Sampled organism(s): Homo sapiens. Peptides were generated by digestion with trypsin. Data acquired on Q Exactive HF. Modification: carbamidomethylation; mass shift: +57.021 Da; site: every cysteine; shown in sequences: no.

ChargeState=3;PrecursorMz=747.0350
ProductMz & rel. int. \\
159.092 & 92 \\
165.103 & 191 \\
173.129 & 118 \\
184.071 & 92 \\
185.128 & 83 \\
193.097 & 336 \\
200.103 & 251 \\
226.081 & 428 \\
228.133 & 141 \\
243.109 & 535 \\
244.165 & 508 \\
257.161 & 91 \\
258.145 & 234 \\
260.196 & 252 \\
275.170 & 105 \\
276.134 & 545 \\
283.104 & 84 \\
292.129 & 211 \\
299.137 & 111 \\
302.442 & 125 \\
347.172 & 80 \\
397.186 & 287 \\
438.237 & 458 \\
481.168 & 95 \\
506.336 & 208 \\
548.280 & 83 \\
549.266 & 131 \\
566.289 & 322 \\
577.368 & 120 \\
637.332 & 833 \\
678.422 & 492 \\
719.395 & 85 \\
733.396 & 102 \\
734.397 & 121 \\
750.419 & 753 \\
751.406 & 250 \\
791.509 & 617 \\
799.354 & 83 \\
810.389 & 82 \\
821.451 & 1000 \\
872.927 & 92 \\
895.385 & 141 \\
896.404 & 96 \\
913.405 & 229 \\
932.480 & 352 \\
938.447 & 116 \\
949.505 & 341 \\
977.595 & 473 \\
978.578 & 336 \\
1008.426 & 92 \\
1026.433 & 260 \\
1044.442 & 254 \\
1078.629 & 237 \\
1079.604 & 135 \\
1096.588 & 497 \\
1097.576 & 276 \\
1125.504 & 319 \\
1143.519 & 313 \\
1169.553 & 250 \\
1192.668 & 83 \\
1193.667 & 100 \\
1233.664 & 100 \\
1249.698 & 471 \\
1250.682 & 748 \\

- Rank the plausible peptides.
  1. GYGSTQATFMVFQALAQYQK (confidence 0.99)

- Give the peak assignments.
  185.128 (internal AL), 193.097 (a2), 200.103 (internal QA), 257.161 (y2-H2O), 258.145 (y2-NH3), 275.170 (y2), 276.134 (internal FQ), 292.129 (internal QY), 347.172 (internal FQA), 438.237 (y3), 548.280 (y4-H2O), 549.266 (y4-NH3), 566.289 (y4), 637.332 (y5), 733.396 (y6-NH3), 750.419 (y6), 821.451 (y7), 895.385 (b9-H2O), 913.405 (b9), 932.480 (y8-NH3), 949.505 (y8), 1026.433 (b10-H2O), 1044.442 (b10), 1096.588 (y9), 1125.504 (b11-H2O), 1143.519 (b11)

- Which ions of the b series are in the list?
  b9, b10 and b11.

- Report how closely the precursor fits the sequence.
  Theoretical m/z = 747.0333, thus error = +2.3 ppm.

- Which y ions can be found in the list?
  y2, y3, y4, y5, y6, y7, y8 and y9.